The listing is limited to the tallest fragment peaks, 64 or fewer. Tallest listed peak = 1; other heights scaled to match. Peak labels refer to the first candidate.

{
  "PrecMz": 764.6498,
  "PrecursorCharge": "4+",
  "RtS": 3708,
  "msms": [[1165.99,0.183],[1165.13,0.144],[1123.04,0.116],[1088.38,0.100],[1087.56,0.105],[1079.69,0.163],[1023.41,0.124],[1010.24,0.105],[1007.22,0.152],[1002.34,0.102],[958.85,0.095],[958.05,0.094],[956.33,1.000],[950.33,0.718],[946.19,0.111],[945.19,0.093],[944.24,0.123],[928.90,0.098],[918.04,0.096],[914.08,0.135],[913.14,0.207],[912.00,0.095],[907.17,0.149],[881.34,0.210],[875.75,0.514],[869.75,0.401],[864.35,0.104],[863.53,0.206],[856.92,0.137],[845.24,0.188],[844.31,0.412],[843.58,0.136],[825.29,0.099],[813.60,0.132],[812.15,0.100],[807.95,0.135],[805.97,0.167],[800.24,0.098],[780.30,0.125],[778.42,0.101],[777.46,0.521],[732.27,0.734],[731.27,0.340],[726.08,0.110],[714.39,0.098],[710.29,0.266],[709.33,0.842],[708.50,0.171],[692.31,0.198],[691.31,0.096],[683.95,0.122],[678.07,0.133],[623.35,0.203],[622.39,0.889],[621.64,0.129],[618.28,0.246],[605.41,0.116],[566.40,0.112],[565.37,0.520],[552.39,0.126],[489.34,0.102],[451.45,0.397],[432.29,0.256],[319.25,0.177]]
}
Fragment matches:
319.25  b2
432.29  b3
451.45  y1
489.34  b4
565.37  y2
566.40  y2 isotope
605.41  y3-NH3
618.28  b5
622.39  y3
623.35  y3 isotope
683.95  y13(3+)
708.50  y10(2+)
709.33  y4
710.29  y4 isotope
731.27  b6
777.46  b10(2+)
780.30  y5
844.31  b7
845.24  b7 isotope
863.53  y6-H2O
864.35  y6-H2O isotope
875.75  y18(3+)
881.34  y6
956.33  y20(3+)
1023.41  b14(2+)
Call: (+42.01)-M(+15.99)ELGELLYNK(+304.21)SEYIETASGNK(+304.21) (very high)
Mods: acetylation on the N-terminus, oxidation on M1, an iTRAQ 8-plex tag on K10 and an iTRAQ 8-plex tag on K21 | Chemical formula: C120[13C]14H215N31[15N]2O45S | Bond coverage: 17 of 20 | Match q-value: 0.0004 | Measured neutral mass: 3054.570 Da | Order taken from the database: N9-K10, E12-I14

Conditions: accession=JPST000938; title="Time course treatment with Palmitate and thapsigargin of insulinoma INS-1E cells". Taxon: Rattus rattus. Sample details: material: INS-1E insulinoma cells; strain: INS-1E. Digestion protease: trypsin. The instrument in this experiment was LTQ Orbitrap Velos; ions were fragmented by CID. Fragment masses are of low resolution, good to about 0.5 m/z.